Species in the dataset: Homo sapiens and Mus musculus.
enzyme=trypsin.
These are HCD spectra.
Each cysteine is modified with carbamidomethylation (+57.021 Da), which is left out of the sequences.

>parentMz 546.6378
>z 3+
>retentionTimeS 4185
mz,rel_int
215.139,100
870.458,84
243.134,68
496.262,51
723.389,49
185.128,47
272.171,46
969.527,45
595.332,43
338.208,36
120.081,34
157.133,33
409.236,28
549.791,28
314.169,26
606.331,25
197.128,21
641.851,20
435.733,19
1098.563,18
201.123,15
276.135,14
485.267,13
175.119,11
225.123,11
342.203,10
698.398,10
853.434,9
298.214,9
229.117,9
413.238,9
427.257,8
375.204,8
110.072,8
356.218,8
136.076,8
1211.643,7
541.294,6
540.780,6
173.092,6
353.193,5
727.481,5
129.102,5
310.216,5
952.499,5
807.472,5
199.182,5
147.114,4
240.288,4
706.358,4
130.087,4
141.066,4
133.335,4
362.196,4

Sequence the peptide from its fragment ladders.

Taking the precursor at m/z 546.6378 with its charge of 3+, we get a neutral mass of 1636.892 Da.

Series: y; read from: C-terminus; start: water plus a proton (19.018):
y1 175.119: +156.101 = R
y2 272.171: +97.052 = P
y3 409.236: +137.065 = H
y4 496.262: +87.026 = S
y5 595.332: +99.070 = V
y6 723.389: +128.057 = Q
y7 870.458: +147.069 = F
y8 969.527: +99.069 = V
y9 1098.563: +129.036 = E
y10 1211.643: +113.080 = L/I
Step from the last y ion to MH+: 426.26 = a stretch of undetermined residues

b series read N-terminus first; origin at a proton (1.007):
b2 243.134: +242.127 = possibly E + L/I, or K + N (order not shown)
b3 356.218: +113.084 = L/I
b4 427.257: +71.039 = A

Together the steps give <242.127>LALEVFQVSHPR, with each open stretch written as its mass. L = Leu or Ile.

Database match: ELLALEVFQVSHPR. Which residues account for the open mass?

242.127 Da is EL, whose residues add up to 242.127.
Calculated mass 1636.894 Da; observed 1636.892 Da.

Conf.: 99%
Assigned peaks:
y1 +R: 175.119
y2 +P: 272.171
y3 +H: 409.236
y4 +S: 496.262
y5 +V: 595.332
y6 +Q: 723.389
y6++: 362.196
y7 +F: 870.458
y7++: 435.733
y8 +V: 969.527
y8++: 485.267
y9 +E: 1098.563
y9++: 549.791
y10 +L: 1211.643
y10++: 606.331
y11++ +A: 641.851
y12++ +L: 698.398
b2 +EL: 243.134
b3 +L: 356.218
b4 +A: 427.257
y6-NH3: 706.358
y6-H2O++: 353.193
y7-NH3: 853.434
y8-NH3: 952.499
y9-H2O++: 540.780
b2-H2O: 225.123
b3-H2O: 338.208
a2: 215.139
internal LA-CO: 157.133
internal LA: 185.128
internal EV-CO: 201.123
internal EV: 229.117
internal FQ: 276.135
internal LLA: 298.214
internal ALE: 314.169
internal LEV: 342.203
internal VFQ: 375.204
internal ALEV: 413.238
immonium H: 110.072
immonium F: 120.081